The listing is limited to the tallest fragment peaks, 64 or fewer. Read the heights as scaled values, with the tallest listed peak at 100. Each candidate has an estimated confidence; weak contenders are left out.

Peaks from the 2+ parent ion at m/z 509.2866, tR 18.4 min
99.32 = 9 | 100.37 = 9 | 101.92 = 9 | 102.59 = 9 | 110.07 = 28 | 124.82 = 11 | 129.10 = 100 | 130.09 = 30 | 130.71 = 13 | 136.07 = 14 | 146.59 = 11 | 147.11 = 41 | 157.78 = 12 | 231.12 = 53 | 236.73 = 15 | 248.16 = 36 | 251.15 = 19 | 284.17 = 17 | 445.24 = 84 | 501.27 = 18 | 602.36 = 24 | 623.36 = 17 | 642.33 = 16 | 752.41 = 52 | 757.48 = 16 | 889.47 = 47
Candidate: KHLEYVTK
Certainty: 95%
Chemical formula: C47H76N12O13; Calculated mass: 1016.5655 Da; Bond coverage: 4 of 7; Source protein: Methyltransferase type 11 (Fjoh_4631, A5FAZ6); Protein positions: 142-149; Protein's organism: Flavobacterium johnsoniae; Order taken from the database: L3-V6
Labelled peaks:
110.07	imm. H
129.10	y1-H2O
130.09	y1-NH3
136.07	imm. Y
147.11	y1
248.16	y2
251.15	internal HL
445.24	y7^2+
752.41	y6
889.47	y7

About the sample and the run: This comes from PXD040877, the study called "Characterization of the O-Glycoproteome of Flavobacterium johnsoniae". This sample is of Flavobacterium johnsoniae UW101 origin. Conditions of this sample: strain: UW101; material: soluble fraction; extract: SDS-PAGE gel bands, trypsin digest. The protease here was trypsin. Instrument = Orbitrap Fusion Lumos.